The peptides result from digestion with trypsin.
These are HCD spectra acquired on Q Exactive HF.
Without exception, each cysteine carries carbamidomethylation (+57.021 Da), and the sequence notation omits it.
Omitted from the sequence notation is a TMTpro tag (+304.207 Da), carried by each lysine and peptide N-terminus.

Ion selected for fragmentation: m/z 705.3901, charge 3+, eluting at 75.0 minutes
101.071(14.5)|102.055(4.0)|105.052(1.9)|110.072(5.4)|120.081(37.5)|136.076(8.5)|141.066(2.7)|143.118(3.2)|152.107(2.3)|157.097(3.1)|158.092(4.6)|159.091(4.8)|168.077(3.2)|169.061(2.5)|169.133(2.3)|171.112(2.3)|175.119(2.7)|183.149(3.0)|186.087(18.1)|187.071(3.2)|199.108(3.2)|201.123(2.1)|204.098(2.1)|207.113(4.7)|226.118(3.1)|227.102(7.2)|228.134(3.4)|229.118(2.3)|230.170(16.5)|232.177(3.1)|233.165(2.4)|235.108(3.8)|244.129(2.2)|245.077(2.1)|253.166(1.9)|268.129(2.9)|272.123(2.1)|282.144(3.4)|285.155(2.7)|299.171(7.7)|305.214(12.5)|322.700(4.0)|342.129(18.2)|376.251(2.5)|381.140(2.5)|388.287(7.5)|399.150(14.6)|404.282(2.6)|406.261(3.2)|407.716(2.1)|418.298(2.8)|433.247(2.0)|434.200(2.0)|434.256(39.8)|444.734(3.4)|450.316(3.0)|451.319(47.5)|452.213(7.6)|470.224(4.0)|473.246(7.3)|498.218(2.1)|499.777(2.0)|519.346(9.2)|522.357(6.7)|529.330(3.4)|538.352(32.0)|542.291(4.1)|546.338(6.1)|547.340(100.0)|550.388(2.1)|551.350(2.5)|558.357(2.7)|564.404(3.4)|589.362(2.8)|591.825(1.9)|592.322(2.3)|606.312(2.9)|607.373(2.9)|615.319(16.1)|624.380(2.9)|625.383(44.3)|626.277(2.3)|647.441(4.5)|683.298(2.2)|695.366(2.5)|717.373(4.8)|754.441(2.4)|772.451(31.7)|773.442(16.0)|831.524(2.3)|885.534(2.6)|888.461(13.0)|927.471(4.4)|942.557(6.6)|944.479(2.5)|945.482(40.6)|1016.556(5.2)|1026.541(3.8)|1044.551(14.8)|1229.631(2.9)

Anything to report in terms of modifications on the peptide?
The answer is no.

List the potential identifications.
EIPEDGVQGLFSSK
Estimated probability: 99%

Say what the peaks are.
imm Q 101.071 | imm E 102.055 | imm F 120.081 | int GL-CO 143.118 | int GV 157.097 | int QG-CO 158.092 | int GL 171.112 | int QG 186.087 | int PE-CO 199.108 | int FS-CO 207.113 | int PE 227.102 | int VQ 228.134 | int FS 235.108 | int ED 245.077 | int DGV 272.123 | int GVQ 285.155 | int QGL 299.171 | whole tag 305.214 | int PED 342.129 | int PEDG 399.150 | a1 406.261 | b1 434.256 | y1 451.319 | int PEDGV 498.218 | a2 519.346 | b2-H2O 529.330 | y2 538.352 | b2 547.340 | y3-H2O 607.373 | y3 625.383 | int PEDGVQ 626.277 | y4-H2O 754.441 | y4 772.451 | b4 773.442 | y5 885.534 | b5 888.461 | b6-H2O 927.471 | y6 942.557 | b6 945.482 | a7 1016.556 | b7-H2O 1026.541 | b7 1044.551 | b9 1229.631

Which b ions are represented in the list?
b1, b2, b4, b5, b6, b7 and b9.

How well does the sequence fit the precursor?
We calculate m/z 705.3924, so the error is -3.2 ppm.

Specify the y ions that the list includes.
y1, y2, y3, y4, y5 and y6.

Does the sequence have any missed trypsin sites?
There are none.